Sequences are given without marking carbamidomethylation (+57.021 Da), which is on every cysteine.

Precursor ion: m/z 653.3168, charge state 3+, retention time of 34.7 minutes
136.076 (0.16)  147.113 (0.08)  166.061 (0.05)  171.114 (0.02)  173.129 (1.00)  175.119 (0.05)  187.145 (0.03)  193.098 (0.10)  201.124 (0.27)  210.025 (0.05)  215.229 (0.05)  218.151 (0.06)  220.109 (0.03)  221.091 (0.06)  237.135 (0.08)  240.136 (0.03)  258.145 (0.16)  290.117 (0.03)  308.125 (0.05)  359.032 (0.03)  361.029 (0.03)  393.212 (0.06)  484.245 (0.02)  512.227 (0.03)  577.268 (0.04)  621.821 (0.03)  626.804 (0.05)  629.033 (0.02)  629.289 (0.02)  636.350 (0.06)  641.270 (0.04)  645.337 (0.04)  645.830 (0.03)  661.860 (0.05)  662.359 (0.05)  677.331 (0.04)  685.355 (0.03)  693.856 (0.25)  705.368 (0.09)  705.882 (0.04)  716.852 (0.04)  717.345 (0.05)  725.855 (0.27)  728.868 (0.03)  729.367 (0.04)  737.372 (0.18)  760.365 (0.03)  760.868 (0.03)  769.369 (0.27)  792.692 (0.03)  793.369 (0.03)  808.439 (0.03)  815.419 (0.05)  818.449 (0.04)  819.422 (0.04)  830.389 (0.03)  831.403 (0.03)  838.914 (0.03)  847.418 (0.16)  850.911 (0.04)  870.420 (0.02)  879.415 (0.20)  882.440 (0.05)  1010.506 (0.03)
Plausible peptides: {"SLGYSPTNQQLKEM[+15.9949]M[+15.9949]AK": "99%"}
Error: +0.0 ppm
Intensity explained: 71%
Cleavages seen: 12 of 16
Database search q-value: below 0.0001
Protein: Calmodulin (Esi_0271_0046, D8LJU6)
Position in protein: 45-61
Taxon: Ectocarpus siliculosus
Neutral mass: 1956.929 Da
Peak labels: 147.113 (y1), 218.151 (y2), 512.227 (y4), 641.270 (y5), 769.369 (y6), 882.440 (y7), 1010.506 (y8), 626.804 (y10^2), 677.331 (y11^2), 725.855 (y12^2), 850.911 (y14^2), 879.415 (y15^2), 201.124 (b2), 258.145 (b3), 577.268 (y5-64), 818.449 (y7-64), 693.856 (y12-64^2), 716.852 (y12-18^2), 717.345 (y12-17^2), 760.365 (y13-18^2), 760.868 (y13-17^2), 847.418 (y15-64^2), 870.420 (y15-18^2), 240.136 (b3-18), 173.129 (a2), 171.114 (int LG), 193.098 (int GY-28), 221.091 (int GY), 308.125 (int GYS), 136.076 (imm Y)

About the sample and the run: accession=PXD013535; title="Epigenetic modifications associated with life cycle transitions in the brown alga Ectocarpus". Source species: Ectocarpus siliculosus. Experimental condition: strain: Ec32; material: histones from isolated nuclei; extract: acid-extracted histones, SDS-PAGE gel band, protease digest. Digestion enzyme: trypsin. The fragmentation method was HCD, and the measurements were made on Q Exactive HF-X.